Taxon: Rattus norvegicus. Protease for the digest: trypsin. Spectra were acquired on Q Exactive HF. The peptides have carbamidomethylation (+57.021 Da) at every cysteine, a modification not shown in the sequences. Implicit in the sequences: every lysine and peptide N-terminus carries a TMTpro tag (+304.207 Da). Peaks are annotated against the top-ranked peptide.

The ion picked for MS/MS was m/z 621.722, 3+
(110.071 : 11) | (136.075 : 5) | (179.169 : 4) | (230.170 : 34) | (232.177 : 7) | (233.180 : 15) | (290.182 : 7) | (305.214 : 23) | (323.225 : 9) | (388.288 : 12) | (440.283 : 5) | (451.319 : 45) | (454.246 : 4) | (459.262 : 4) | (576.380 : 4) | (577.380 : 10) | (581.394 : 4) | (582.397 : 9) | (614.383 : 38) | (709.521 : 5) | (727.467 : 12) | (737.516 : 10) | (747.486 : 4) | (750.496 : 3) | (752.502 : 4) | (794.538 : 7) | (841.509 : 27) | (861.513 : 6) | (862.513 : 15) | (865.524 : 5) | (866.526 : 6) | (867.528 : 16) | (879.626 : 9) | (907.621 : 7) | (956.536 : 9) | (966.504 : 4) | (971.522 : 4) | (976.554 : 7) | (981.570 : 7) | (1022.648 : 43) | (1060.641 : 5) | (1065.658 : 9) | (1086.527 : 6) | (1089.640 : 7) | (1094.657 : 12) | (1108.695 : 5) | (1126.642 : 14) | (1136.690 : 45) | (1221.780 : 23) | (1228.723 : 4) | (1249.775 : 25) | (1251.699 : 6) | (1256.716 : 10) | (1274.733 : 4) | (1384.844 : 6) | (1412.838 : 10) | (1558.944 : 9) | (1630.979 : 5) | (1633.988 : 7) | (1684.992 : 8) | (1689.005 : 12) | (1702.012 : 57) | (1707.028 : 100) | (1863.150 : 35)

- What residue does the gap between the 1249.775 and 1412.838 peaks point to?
  The interval measures 163.063 and matches tyrosine (Y), residue mass 163.063.

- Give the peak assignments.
  y1 +K (451.319), y2 +Y (614.383), y3 +L (727.467), y4 +N (841.509), y5 +D (956.536), y7 +GL (1126.642), b1 +K (737.516), b2 +G (794.538), b3 +L (907.621), b4 +D (1022.648), b5 +N (1136.690), b6 +L (1249.775), b7 +Y (1412.838), a1 (709.521), a3 (879.626), a5 (1108.695), a6 (1221.780), a7 (1384.844), precursor (1863.150), imm Y (136.075), tag ion (305.214)

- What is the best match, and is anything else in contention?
  KGLDNLYK, probability 0.99